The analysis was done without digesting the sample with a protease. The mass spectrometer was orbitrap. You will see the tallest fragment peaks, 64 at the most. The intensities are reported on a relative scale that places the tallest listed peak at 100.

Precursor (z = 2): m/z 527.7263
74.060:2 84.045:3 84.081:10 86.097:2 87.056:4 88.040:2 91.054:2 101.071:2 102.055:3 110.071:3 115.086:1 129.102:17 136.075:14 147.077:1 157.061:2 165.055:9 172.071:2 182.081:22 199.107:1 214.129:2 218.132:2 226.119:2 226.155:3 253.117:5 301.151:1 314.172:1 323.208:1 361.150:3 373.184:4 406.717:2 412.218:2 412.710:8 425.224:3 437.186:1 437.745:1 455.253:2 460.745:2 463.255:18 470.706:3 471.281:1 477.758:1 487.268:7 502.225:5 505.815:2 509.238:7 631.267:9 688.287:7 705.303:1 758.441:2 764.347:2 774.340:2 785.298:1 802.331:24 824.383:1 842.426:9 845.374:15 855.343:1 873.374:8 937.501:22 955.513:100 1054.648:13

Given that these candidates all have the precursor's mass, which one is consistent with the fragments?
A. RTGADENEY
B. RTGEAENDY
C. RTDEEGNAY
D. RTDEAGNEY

C, namely RTDEEGNAY. b and y ions that find a matching peak: 3 for A, 3 for B, 9 for C and 5 for D.

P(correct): 99%
Interpreted peaks:
74.060 → imm. T
84.045 → imm. E-H2O
87.056 → imm. N
88.040 → imm. D
102.055 → imm. E
136.075 → imm. Y
182.081 → y1
253.117 → y2
373.184 → b3
437.186 → b8++
502.225 → b4
631.267 → b5
688.287 → b6
774.340 → a7
785.298 → b7-NH3
802.331 → b7
845.374 → a8
873.374 → b8